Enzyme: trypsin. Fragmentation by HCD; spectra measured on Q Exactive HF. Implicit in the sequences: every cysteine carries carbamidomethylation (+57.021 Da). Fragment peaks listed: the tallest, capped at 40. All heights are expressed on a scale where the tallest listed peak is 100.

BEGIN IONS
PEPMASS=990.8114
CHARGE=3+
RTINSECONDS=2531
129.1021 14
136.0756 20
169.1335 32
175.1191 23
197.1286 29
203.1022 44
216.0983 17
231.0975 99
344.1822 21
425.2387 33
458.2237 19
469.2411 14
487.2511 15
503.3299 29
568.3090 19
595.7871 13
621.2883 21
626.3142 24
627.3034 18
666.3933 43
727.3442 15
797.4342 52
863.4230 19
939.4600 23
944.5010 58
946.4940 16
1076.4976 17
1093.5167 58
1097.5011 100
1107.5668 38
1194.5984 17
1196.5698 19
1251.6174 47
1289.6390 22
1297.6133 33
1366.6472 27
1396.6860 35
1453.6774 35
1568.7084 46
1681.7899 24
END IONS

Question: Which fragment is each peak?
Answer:
- Imm-Y, 136.0756
- int(PV-CO), 169.1335
- y1, 175.1191
- int(PV), 197.1286
- a2, 203.1022
- int(NT), 216.0983
- b2, 231.0975
- b3, 344.1822
- int(PVLD), 425.2387
- b4, 458.2237
- y4, 503.3299
- b10++, 595.7871
- b5, 621.2883
- y10++, 626.3142
- int(PVLDSD), 627.3034
- y5, 666.3933
- y12++, 727.3442
- y6, 797.4342
- b7, 863.4230
- y16++, 939.4600
- y7, 944.5010
- b9-NH3, 1076.4976
- b9, 1093.5167
- y8, 1107.5668
- y9, 1194.5984
- y10, 1251.6174
- b11, 1289.6390
- y11, 1366.6472
- y12, 1453.6774
- y13, 1568.7084
- y14, 1681.7899

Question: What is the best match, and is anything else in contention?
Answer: TELNYKNTEPVLDSDGSYFMYSKLR (prob. 0.99)
Likely co-fragmented peptide: TVTNAVVTVPAYFNDSQR/2 at m/z 991.51, with b5 487.2511, y9 1097.5011, y10 1196.5698, y11 1297.6133, y12 1396.6860